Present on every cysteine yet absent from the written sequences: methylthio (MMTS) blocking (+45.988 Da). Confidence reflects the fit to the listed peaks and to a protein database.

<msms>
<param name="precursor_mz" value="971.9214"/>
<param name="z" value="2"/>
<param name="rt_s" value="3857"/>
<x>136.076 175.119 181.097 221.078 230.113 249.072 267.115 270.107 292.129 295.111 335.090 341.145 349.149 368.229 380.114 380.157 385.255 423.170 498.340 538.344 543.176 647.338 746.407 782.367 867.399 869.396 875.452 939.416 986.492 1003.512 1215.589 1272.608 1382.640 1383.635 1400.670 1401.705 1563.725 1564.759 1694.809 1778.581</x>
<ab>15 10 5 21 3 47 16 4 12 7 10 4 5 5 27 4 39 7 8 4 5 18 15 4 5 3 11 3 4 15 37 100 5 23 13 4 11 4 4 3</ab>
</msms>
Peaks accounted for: 175.119 [y(1) +R], 385.255 [y(3) +PL], 498.340 [y(4) +L], 647.338 [y(5) +C], 746.407 [y(6) +V], 875.452 [y(7) +E], 1003.512 [y(8) +Q], 1215.589 [y(10) +PD], 1272.608 [y(11) +G], 1400.670 [y(12) +Q], 1563.725 [y(13) +Y], 782.367 [y(13)++], 249.072 [b(2) +CV], 380.114 [b(3) +M], 543.176 [b(4) +Y], 368.229 [y(3)-NH3], 986.492 [y(8)-NH3], 1383.635 [y(12)-NH3], 221.078 [a(2)], 267.115 [MY-CO internal], 270.107 [GPD internal], 292.129 [YQ internal], 295.111 [MY internal], 341.145 [PDQ internal], 349.149 [YQG internal], 423.170 [MYQ internal], 136.076 [Y immonium]
Sequence: CVMYQGPDQEVCLPLR (confidence 99%)
Modifications: only the fixed ones; Elemental formula: C81H131N21O24S5; Calculated mass: 1941.8279 Da; Mass error: +0.2 ppm; Explained intensity: 89%; Protein: NADH dehydrogenase [ubiquinone] 1 beta subcomplex subunit 10 (LOC108253180, A0A3Q0J698); Protein positions: 96-111; Taxon: Diaphorina citri; Residues the ladder does not order: C1-V2, P7-D8, P14-L15

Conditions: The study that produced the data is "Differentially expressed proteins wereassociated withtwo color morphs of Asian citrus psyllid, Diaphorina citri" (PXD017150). The sample under study is from Diaphorina citri. The protease here was trypsin. Measurements were performed with Q Exactive as the instrument.